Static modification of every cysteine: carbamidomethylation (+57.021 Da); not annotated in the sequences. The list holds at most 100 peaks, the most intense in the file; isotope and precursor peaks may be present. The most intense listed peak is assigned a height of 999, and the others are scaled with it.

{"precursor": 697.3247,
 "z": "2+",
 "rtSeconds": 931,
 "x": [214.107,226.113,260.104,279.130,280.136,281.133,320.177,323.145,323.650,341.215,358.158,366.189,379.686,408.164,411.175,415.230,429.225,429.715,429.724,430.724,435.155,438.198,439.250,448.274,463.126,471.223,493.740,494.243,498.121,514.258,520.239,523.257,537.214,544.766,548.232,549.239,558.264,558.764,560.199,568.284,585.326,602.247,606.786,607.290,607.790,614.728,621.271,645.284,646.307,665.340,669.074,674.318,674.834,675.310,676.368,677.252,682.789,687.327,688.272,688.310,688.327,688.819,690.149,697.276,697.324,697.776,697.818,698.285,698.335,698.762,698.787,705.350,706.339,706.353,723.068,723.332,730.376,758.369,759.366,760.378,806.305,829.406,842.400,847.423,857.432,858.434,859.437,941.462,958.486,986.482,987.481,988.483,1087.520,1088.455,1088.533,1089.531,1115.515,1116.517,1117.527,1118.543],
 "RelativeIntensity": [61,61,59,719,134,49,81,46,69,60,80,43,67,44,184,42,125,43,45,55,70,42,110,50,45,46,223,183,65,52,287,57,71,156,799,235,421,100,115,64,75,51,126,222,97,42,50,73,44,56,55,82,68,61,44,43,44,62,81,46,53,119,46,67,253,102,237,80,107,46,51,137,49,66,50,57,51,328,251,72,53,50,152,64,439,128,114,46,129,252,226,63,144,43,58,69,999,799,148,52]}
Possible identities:
* LCHHPIVEEPY (secure)
Mods: only the fixed ones; Theoretical neutral mass: 1392.6496 Da; Precursor error: -10.6 ppm; Cleavages seen: 8 of 10; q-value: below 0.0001; Residues the ladder does not order: L1-H3
Peak assignments: 279.130 (y2); 537.214 (y4); 411.175 (b3); 548.232 (b4); 645.284 (b5); 323.145 (b5++); 758.369 (b6); 379.686 (b6++); 857.432 (b7); 986.482 (b8); 493.740 (b8++); 1115.515 (b9); 558.264 (b9++); 606.786 (b10++); 520.239 (a4); 730.376 (a6); 958.486 (a8); 1087.520 (a9); 688.310 (p-H2O++); 697.324 (p++); 358.158 (internal VEE); 439.250 (internal PIVE); 665.340 (internal PIVEEP); 280.136 (y2 13C); 494.243 (b8++ 13C); 549.239 (b4 13C); 558.764 (b9++ 13C); 759.366 (b6 13C); 858.434 (b7 13C); 859.437 (b7 13C2); 987.481 (b8 13C); 988.483 (b8 13C2); 1088.533 (a9 13C); 1089.531 (a9 13C2); 1116.517 (b9 13C); 1117.527 (b9 13C2)

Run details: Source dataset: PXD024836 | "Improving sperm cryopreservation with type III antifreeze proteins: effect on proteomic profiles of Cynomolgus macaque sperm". Sample details: organism: Macaca fascicularis; material: sperm. The enzyme used for digestion was trypsin. Data were collected on timsTOF Pro.